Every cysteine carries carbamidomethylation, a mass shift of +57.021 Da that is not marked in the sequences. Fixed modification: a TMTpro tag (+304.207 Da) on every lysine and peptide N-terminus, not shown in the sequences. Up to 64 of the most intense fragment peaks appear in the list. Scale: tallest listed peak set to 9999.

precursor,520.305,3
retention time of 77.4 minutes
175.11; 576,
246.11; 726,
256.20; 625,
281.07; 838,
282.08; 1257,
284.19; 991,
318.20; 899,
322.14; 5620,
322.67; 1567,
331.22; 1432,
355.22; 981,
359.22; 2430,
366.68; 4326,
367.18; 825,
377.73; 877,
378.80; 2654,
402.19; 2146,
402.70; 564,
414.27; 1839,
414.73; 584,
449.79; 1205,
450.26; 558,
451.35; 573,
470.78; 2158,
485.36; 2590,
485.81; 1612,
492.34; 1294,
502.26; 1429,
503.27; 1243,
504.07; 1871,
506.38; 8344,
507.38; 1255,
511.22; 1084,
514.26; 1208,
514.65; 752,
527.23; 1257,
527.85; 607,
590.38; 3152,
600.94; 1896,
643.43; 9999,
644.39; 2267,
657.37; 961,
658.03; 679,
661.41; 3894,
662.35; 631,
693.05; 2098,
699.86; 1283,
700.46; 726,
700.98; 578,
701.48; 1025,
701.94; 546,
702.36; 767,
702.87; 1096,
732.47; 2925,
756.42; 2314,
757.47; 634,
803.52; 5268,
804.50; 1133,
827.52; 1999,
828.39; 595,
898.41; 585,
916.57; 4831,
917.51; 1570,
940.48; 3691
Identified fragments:
- 175.11: y1
- 246.11: y2
- 322.14: y5^2
- 359.22: y3
- 378.80: y6^2
- 402.19: b6^2
- 414.27: y7^2
- 449.79: y8^2 or b7-18^2
- 485.36: y9^2
- 506.38: y4
- 507.38: y4 isotope
- 514.65: p-18^3
- 527.23: b8^2
- 590.38: b3
- 600.94: b9^2
- 643.43: y5
- 644.39: y5 isotope
- 657.37: b10^2
- 661.41: b4
- 662.35: b4 isotope
- 693.05: b11^2
- 732.47: b5
- 756.42: y6
- 757.47: y6 isotope
- 803.52: b6
- 804.50: b6 isotope
- 827.52: y7
- 828.39: y7 isotope
- 898.41: y8
- 916.57: b7
- 917.51: b7 isotope
Candidate: VGEAAALHFLAR
Chance of being right: 99%
Bonds covered: 9 of 11 | Protein match: Putative LacI-family transcriptional regulator (KY5_7473, A0A291QLA2) | Species: Streptomyces formicae | Precursor neutral mass: 1557.893 Da

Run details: Source organism: Streptomyces formicae. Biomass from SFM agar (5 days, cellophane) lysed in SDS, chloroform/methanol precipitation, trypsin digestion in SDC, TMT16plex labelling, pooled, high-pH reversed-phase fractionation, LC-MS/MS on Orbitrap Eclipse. Recorded for this sample: material: whole-cell biomass; medium: SFM agar; time: 5 days growth. Digestion was done with trypsin. For these measurements the instrument was Orbitrap Eclipse and fragmentation was done by CID. MS2 resolution: low (0.5 m/z tolerance).